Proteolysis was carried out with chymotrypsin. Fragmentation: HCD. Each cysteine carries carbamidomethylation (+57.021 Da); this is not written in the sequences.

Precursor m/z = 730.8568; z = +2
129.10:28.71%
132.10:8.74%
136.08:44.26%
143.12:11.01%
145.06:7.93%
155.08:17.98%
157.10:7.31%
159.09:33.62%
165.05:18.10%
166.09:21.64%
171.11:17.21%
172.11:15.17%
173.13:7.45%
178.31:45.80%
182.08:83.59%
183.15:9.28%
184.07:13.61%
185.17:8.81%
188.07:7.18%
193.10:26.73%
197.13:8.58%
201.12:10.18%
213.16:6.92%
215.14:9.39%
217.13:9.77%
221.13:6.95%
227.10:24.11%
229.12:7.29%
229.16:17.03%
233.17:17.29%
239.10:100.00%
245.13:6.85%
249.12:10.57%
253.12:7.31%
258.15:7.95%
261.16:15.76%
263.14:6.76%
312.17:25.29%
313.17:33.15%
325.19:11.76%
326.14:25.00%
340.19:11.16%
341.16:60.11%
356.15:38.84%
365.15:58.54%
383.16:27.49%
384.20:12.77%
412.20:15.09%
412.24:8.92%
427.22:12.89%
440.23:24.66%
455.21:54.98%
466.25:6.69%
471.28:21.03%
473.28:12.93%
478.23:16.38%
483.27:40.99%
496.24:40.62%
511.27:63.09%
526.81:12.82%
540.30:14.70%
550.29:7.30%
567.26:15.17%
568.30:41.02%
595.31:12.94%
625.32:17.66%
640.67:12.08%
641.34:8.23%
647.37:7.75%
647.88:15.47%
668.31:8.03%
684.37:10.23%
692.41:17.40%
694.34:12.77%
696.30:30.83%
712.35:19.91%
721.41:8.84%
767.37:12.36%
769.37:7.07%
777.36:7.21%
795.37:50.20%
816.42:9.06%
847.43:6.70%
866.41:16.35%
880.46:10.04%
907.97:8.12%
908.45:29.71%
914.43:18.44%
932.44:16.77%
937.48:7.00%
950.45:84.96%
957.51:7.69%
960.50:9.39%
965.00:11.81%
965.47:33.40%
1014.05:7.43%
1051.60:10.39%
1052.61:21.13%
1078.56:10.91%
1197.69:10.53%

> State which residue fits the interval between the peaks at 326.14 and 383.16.
The gap amounts to 57.02; the matching residue is glycine (G) at residue mass 57.02.

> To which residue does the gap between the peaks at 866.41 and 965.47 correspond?
A gap of 99.06 fits valine (V), residue mass 99.07.

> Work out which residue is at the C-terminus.
Y = tyrosine.

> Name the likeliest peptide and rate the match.
VAPGWPEEVLGSGY 0.99

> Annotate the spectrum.
136.08 Y immonium, 143.12 a2, 159.09 W immonium, 171.11 b2, 182.08 y1, 239.10 y2, 258.15 internal LGS, 325.19 b4, 326.14 y3, 341.16 internal PGW, 356.15 internal PEE, 365.15 y4-H2O, 383.16 y4, 412.20 internal APGW, 455.21 internal PEEV, 478.23 y5-H2O, 483.27 a5, 496.24 y5, 511.27 b5, 567.26 internal PGWPE, 568.30 internal PEEVL, 595.31 y6, 625.32 internal PEEVLG, 696.30 internal PGWPEE, 866.41 b8, 932.44 y9-H2O, 937.48 a9, 950.45 y9, 965.47 b9, 1078.56 b10

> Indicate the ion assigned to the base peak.
What appears at m/z 239.10 is y2, namely the last 2 residues (GY), charge 1+.

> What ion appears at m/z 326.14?
Peak at m/z 326.14, assigned y3: the last 3 residues (SGY), charge 1+.

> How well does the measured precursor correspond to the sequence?
Theory gives m/z 730.8564; the error is then +0.5 ppm.

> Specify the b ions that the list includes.
b2, b4, b5, b8, b9 and b10.